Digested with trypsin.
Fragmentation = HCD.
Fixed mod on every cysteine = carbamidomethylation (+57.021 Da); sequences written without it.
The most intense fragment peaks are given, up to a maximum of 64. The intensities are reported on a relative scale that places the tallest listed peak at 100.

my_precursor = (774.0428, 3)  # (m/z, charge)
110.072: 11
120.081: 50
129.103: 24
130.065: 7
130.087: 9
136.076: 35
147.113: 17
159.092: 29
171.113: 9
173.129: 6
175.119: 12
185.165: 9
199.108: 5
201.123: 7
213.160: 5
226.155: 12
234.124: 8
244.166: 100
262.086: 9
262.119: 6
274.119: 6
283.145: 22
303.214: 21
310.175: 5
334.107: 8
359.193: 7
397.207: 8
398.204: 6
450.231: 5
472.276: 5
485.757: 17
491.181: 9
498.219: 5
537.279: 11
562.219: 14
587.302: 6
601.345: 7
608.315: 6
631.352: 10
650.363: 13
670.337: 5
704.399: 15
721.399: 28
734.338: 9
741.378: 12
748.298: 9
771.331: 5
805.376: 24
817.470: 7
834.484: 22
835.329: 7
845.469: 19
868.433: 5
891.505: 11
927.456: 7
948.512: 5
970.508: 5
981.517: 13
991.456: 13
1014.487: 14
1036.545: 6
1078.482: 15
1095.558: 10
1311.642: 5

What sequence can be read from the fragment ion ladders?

With m/z 774.0428 and charge 3+, the precursor has a neutral mass of 2319.107 Da.

For the y series, read from the C-terminus and start from water plus a proton (19.018):
y1 147.113: +128.095 = K
y2 244.166: +97.053 = P
y3 359.193: +115.027 = D
y4 472.276: +113.083 = L/I
y5 587.302: +115.026 = D
y6 734.338: +147.036 = M(+15.99)
y7 805.376: +71.038 = A
y8 991.456: +186.080 = W
y9 1078.482: +87.026 = S
Spacing between the final y ion and MH+: 1241.63 = a gap, not read here

The b ions, taken from the N-terminus, build up from a proton (1.007):
b2 171.113: +170.106 = maybe A + V, or G + L/I; order not shown
b 537.279: +366.166 = a gap, not read here
b 650.363: +113.084 = L/I
b 721.399: +71.036 = A
b 834.484: +113.085 = L/I
b 981.517: +147.033 = M(+15.99)
b 1095.558: +114.041 = N

From b 1095.558, y 1078.482 and the neutral mass: 147.08 = F

Putting the steps together: {170.106}{366.166}LALM[Oxidation]NFSWAM[Oxidation]DLDPK. This is not a full sequence. Mass does not tell L from I, so L stands for either.

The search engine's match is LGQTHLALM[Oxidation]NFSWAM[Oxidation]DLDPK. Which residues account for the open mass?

170.106: LG, 170.106 by calculation
366.166: QTH, 366.165 by calculation
Total: 2319.103 Da calculated, 2319.107 Da from the precursor.

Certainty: 99%
Peak annotations: 110.072 (Imm-H), 120.081 (Imm-F), 129.103 (y(1)-H2O+), 130.087 (y(1)-NH3+), 147.113 (y(1)+), 159.092 (Imm-W), 171.113 (b(2)+), 226.155 (y(2)-H2O+), 234.124 (int NF-CO), 244.166 (y(2)+), 262.086 (int M[Oxidation]N), 262.119 (int NF), 274.119 (int SW), 334.107 (int AM[Oxidation]D), 359.193 (y(3)+), 472.276 (y(4)+), 491.181 (int M[Oxidation]DLD), 537.279 (b(5)+), 587.302 (y(5)+), 650.363 (b(6)+), 670.337 (y(6)-CH4SO+), 721.399 (b(7)+), 734.338 (y(6)+), 741.378 (y(7)-CH4SO+), 805.376 (y(7)+), 834.484 (b(8)+), 927.456 (y(8)-CH4SO+), 981.517 (b(9)+), 991.456 (y(8)+), 1014.487 (y(9)-CH4SO+), 1078.482 (y(9)+), 1095.558 (b(10)+), 1311.642 (b(12)-H2O+)